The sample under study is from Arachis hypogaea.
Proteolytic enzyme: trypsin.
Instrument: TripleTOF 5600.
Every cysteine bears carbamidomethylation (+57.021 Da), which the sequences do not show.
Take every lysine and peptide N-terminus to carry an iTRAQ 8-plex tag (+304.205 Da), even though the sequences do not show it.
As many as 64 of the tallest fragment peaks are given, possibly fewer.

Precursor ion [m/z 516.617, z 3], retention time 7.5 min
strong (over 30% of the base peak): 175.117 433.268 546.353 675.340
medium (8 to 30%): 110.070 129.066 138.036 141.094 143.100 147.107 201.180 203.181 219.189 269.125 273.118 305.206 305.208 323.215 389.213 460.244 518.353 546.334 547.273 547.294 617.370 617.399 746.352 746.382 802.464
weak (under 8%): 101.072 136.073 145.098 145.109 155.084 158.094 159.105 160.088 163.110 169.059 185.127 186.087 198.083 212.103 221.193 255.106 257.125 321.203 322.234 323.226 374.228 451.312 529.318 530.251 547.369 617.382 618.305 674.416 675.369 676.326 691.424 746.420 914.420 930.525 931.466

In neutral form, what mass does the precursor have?
The neutral mass is 1546.829 Da, from (m/z − 1.00728) × 3.

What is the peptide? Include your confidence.
QLAGQAGASAVDR - 99%

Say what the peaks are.
433.268 [b1]; 546.353 [b2]; 675.340 [y7]; 175.117 [y1]; 746.382 [y8]; 617.399 [b3]; 547.294 [y5]; 460.244 [y4]; 518.353 [a2]; 802.464 [b5]; 129.066 [internal AG]; 273.118 [y2-NH3]; 389.213 [y3]; 186.087 [internal GQ]; 158.094 [y1-NH3]; 674.416 [b4]; 914.420 [y10-NH3]; 185.127 [internal LA]; 931.466 [y10]; 101.072 [imm(Q)]; 529.318 [b2-NH3]; 530.251 [y5-NH3]; 930.525 [b7]; 257.125 [internal AGQ]

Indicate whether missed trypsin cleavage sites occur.
No missed sites.

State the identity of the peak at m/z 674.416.
The peak at m/z 674.416 is b4: the first 4 residues (QLAG), charge 1+.